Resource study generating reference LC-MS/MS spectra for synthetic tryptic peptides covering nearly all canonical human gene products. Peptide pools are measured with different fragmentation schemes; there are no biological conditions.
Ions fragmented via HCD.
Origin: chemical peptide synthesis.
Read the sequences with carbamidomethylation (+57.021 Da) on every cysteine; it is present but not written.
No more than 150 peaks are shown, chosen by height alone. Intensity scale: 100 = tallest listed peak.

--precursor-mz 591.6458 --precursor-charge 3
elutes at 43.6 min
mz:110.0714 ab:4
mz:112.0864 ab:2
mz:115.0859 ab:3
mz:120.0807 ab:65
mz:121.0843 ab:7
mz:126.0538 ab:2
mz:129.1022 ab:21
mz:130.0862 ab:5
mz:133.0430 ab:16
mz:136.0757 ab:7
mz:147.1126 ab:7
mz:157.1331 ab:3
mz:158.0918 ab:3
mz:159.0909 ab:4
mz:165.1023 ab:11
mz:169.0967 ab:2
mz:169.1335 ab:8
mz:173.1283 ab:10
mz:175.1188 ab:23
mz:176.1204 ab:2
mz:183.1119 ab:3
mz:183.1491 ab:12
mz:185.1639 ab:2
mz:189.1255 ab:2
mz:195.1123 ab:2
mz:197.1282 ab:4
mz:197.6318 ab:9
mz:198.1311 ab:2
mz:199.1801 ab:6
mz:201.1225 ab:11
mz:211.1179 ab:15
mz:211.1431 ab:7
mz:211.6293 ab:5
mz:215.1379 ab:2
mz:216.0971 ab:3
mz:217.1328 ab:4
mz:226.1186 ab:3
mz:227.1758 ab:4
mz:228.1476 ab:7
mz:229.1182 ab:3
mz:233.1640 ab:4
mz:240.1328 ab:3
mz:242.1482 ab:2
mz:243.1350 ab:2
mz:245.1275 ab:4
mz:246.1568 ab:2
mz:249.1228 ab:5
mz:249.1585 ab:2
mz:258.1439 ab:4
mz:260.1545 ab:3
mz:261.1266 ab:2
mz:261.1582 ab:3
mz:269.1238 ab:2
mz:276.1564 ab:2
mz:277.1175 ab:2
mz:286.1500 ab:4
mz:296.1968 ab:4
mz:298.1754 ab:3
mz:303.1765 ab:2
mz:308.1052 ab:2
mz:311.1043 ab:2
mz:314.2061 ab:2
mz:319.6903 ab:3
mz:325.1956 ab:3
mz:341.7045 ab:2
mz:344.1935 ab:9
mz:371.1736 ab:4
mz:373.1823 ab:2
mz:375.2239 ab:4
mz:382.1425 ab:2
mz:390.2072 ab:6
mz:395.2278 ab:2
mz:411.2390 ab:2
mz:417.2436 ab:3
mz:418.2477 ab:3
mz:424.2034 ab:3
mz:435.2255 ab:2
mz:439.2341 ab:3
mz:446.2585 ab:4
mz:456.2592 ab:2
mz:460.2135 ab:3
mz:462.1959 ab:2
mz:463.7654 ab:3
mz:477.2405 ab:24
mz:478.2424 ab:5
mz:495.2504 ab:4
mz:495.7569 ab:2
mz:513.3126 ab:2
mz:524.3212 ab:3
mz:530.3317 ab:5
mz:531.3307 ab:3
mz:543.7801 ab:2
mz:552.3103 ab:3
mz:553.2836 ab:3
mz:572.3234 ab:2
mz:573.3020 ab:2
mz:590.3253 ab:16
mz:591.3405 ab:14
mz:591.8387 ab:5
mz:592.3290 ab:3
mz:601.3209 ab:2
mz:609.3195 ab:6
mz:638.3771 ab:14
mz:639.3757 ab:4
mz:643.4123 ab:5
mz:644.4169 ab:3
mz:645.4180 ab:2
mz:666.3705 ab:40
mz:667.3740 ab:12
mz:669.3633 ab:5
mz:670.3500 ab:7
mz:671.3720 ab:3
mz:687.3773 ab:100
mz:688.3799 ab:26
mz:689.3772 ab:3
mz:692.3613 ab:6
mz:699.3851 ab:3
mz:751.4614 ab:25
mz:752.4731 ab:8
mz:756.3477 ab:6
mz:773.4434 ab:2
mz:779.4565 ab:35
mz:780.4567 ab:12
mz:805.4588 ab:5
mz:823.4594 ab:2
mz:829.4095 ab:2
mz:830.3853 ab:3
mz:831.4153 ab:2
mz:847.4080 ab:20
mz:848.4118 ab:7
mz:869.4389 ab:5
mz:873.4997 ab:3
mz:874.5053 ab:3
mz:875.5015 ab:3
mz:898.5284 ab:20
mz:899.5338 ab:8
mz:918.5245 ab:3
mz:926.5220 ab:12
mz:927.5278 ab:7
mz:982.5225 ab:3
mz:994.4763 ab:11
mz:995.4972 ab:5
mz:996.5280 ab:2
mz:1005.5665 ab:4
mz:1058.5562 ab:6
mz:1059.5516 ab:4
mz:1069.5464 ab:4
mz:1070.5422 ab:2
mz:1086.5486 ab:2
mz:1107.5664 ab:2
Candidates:
* ARPPPFLFCPLSSQR: 99%
Mods: only the fixed ones
Calculated mass: 1771.9192 Da
Share of listed intensity explained: 67%
Observed mass: 1771.916 Da
Peak assignments: 175.1188 (y1), 303.1765 (y2), 390.2072 (y3), 477.2405 (y4), 687.3773 (y6), 344.1935 (y6(2+)), 847.4080 (y7), 424.2034 (y7(2+)), 994.4763 (y8), 1107.5664 (y9), 228.1476 (b2), 325.1956 (b3), 211.6293 (b4(2+)), 260.1545 (b5(2+)), 666.3705 (b6), 779.4565 (b7), 926.5220 (b8), 463.7654 (b8(2+)), 1086.5486 (b9), 543.7801 (b9(2+)), 692.3613 (b12(2+)), 158.0918 (y1-17), 286.1500 (y2-17), 373.1823 (y3-17), 460.2135 (y4-17), 573.3020 (y5-17), 669.3633 (y6-18), 670.3500 (y6-17), 830.3853 (y7-17), 211.1179 (b2-17), 638.3771 (a6), 751.4614 (a7), 898.5284 (a8), 1058.5562 (a9), 173.1283 (int(LS-28)), 183.1119 (int(LS-18)), 183.1491 (int(PL-28)), 195.1123 (int(PP)), 201.1225 (int(LS)), 211.1431 (int(PL)), 216.0971 (int(SQ)), 217.1328 (int(PF-28)), 233.1640 (int(FL-28)), 245.1275 (int(PF)), 261.1582 (int(FL)), 298.1754 (int(PLS)), 308.1052 (int(FC)), 371.1736 (int(CPL)), 439.2341 (int(PPPF)), 699.3851 (int(PPPFLF)), 112.0864 (immonium R-17), 120.0807 (immonium F), 133.0430 (immonium C(cam)), 121.0843 (immonium F isotope), 176.1204 (y1 isotope), 478.2424 (y4 isotope), 639.3757 (a6 isotope), 667.3740 (b6 isotope), 688.3799 (y6 isotope), 689.3772 (y6 2nd isotope), 780.4567 (b7 isotope), 848.4118 (y7 isotope), 899.5338 (a8 isotope), 927.5278 (b8 isotope), 1059.5516 (a9 isotope)